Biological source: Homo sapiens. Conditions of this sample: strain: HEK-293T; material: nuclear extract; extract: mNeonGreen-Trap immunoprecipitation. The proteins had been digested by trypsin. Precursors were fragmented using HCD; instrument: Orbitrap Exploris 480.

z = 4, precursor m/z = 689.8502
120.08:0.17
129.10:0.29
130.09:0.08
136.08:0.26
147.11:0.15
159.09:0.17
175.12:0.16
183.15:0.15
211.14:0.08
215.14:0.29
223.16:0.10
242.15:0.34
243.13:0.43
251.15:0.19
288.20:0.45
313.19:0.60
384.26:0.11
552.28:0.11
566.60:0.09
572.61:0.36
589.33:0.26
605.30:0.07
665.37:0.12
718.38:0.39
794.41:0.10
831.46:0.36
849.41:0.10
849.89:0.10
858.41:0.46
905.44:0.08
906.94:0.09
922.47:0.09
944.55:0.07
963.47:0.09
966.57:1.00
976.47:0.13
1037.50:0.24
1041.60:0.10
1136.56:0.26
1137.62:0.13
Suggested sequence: HLFVHIGHANHSYSDPLLESVDIR
P(correct): 0.90
Mods: none
Chemical formula: C124H186N36O36
Theoretical neutral mass: 2755.3830 Da
Precursor mass error: -4.1 ppm
Explained intensity: 53%
Bonds covered: 8 of 23
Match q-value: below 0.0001
Protein's organism: Homo sapiens
Order not shown by the fragments: H1-L2, F3-D15, S20-D22
Fragment ions: 120.08 = imm. F; 136.08 = imm. Y; 175.12 = y1; 183.15 = int PL-CO; 211.14 = int PL; 215.14 = int LE-CO; 223.16 = a2; 243.13 = int LE; 251.15 = b2; 288.20 = y2; 572.61 = b15 3+; 589.33 = y5; 718.38 = y6; 831.46 = y7; 849.41 = b15-H2O 2+; 849.89 = b15-NH3 2+; 858.41 = b15 2+; 906.94 = b16 2+; 944.55 = y8; 963.47 = b17 2+; 1041.60 = y9